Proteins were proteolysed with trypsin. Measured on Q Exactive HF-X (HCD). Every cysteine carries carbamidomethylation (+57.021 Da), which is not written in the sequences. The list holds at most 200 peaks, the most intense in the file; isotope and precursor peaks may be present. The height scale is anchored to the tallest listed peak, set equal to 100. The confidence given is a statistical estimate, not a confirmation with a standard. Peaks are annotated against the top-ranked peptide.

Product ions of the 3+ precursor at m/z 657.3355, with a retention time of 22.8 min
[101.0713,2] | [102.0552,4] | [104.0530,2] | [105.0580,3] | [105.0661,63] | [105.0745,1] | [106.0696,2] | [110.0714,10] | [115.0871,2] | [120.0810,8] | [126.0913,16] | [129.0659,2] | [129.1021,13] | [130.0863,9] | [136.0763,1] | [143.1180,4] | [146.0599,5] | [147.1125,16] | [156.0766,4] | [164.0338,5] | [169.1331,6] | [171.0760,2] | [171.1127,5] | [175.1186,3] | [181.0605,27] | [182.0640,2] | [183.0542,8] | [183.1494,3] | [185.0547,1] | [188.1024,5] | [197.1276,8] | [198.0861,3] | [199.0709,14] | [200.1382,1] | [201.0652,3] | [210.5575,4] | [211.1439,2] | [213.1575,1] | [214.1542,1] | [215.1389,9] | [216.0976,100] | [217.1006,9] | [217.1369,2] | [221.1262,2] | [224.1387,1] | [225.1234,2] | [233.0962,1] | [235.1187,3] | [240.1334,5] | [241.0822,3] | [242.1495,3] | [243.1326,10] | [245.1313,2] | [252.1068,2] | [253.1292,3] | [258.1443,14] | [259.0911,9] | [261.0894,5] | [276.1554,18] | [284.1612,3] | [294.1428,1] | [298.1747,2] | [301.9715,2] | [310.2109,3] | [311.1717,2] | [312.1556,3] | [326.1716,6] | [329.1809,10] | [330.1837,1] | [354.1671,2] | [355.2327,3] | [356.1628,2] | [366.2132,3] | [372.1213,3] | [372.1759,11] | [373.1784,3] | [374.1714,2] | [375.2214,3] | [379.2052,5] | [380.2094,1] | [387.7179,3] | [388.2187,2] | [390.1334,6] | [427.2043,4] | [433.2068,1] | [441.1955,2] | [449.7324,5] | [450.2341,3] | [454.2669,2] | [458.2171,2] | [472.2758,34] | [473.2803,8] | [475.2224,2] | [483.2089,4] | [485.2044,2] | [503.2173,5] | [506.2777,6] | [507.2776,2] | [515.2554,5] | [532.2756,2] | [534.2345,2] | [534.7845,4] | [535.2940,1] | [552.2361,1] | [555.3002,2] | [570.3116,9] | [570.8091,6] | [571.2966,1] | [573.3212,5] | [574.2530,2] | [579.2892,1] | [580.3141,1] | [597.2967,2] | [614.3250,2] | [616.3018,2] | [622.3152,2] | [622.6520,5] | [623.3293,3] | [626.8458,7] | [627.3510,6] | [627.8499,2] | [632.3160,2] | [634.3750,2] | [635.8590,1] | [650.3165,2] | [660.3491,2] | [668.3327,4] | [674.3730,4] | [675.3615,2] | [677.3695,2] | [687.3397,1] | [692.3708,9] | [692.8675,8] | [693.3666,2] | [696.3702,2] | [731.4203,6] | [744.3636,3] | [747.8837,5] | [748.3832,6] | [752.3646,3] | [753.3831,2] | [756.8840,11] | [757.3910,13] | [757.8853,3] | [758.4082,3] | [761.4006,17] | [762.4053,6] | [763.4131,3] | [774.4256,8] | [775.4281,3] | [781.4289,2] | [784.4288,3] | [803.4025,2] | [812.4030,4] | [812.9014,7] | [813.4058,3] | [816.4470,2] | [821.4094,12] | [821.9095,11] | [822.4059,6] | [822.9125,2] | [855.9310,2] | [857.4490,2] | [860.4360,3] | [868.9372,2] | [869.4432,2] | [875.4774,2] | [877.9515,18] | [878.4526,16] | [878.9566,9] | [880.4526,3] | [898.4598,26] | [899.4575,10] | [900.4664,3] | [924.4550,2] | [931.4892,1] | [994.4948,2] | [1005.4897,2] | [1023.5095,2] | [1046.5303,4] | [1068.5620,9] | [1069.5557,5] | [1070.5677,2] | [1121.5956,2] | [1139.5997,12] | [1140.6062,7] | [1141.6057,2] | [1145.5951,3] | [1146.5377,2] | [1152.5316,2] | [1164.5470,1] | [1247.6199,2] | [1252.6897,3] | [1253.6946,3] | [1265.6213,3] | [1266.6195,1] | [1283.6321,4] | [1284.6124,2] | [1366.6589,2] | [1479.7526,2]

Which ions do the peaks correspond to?
y1 +K = 147.1125, y2 +E = 276.1554, y3 +V = 375.2214, y4 +P = 472.2758, y5 +T = 573.3212, y6 +T = 674.3730, y7 +S = 761.4006, y8 +H = 898.4598, y8++ = 449.7324, y9 +K(ac) = 1068.5620, y9++ = 534.7845, y10 +A = 1139.5997, y10++ = 570.3116, y11 +L = 1252.6897, y11++ = 626.8458, y12++ +M = 692.3708, y13++ +E = 756.8840, y14++ +E = 821.4094, y15++ +L = 877.9515, b2 +SQ = 216.0976, b3 +L = 329.1809, b4 +E = 458.2171, y1-H2O = 129.1021, y1-NH3 = 130.0863, y2-H2O = 258.1443, y4-H2O = 454.2669, y8-H2O = 880.4526, y10-H2O = 1121.5956, y13-H2O++ = 747.8837, y13-NH3++ = 748.3832, y14-H2O++ = 812.4030, y14-NH3++ = 812.9014, y15-H2O++ = 868.9372, b2-H2O = 198.0861, b2-NH3 = 199.0709, b3-H2O = 311.1717, b3-NH3 = 312.1556, b4-NH3 = 441.1955, a2 = 188.1024, internal PV-CO = 169.1331, internal PV = 197.1276, internal QL-CO = 214.1542, internal LE-CO = 215.1389, internal ML-CO = 217.1369, internal LE-H2O = 225.1234, internal EM-CO = 233.0962, internal EE-H2O = 241.0822, internal QL = 242.1495, internal LE = 243.1326, internal ML = 245.1313, internal EE = 259.0911, internal EM = 261.0894, internal TPV = 298.1747, internal PVE = 326.1716, internal LEE-H2O = 354.1671, internal LAK(ac) = 355.2327, internal EML-H2O = 356.1628, internal EEM-H2O = 372.1213, internal LEE = 372.1759, internal EML = 374.1714, internal AK(ac)H = 379.2052, internal EEM = 390.1334, internal LEEM = 503.2173, imm. Q = 101.0713, imm. E = 102.0552, imm. M = 104.0530, imm. H = 110.0714, imm. K(ac)-NH3 = 126.0913, imm. K(ac) = 143.1180, b2 isotope = 217.1006, b3 isotope = 330.1837, internal LEE isotope = 373.1784, internal AK(ac)H isotope = 380.2094, y8++ isotope = 450.2341, y4 isotope = 473.2803, y10++ isotope = 570.8091, y11++ isotope = 627.3510, y11++ 2nd isotope = 627.8499, y12++ isotope = 692.8675, y12++ 2nd isotope = 693.3666, y13++ isotope = 757.3910, y7 isotope = 762.4053, y7 2nd isotope = 763.4131, y14-NH3++ isotope = 813.4058, y14++ isotope = 821.9095, y14++ 2nd isotope = 822.4059, y14++ 3rd isotope = 822.9125, y15-H2O++ isotope = 869.4432, y15++ isotope = 878.4526, y15++ 2nd isotope = 878.9566, y8 isotope = 899.4575, y8 2nd isotope = 900.4664, y10 isotope = 1140.6062, y10 2nd isotope = 1141.6057, y11 isotope = 1253.6946

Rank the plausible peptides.
SQLEEMLAK(ac)HSTTPVEK (confidence 99%)

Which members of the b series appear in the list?
b2, b3 and b4.

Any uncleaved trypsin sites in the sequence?
Count: 0.